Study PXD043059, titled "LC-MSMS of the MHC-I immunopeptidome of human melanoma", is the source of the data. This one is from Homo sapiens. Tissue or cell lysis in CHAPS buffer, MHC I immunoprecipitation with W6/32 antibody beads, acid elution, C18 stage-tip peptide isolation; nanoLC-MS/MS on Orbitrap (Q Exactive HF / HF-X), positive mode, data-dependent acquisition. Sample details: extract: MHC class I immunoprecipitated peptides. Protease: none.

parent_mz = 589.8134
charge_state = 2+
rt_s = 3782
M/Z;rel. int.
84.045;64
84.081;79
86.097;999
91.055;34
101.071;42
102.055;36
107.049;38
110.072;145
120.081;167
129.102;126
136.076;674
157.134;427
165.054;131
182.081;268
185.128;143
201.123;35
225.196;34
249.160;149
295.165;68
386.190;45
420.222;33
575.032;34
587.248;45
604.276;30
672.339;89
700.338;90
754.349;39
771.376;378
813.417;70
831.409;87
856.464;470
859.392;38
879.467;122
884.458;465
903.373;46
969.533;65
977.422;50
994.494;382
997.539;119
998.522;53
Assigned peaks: y1 (182.081), y2 (295.165), y7 (879.467), y8 (994.494), b2 (185.128), b7 (771.376), b7^2+ (386.190), b8 (884.458), b9 (997.539), b7-NH3 (754.349), a2 (157.134), a8 (856.464), imm. L/I (86.097), imm. Y (136.076)
Likeliest peptide: AIDNSRNILY (confidence 0.99)
Modified residues: none
Formula: C51H83N15O17
Calculated monoisotopic mass: 1177.6091 Da
Precursor mass error: +2.6 ppm
Matched intensity: 72%
Source protein: Nuclear pore complex protein Nup155 (NUP155, O75694)
Position in protein: 283-292
Protein's organism: Homo sapiens
Observed mass: 1177.612 Da
Stretches of unproven order: A1-I2, N4-N7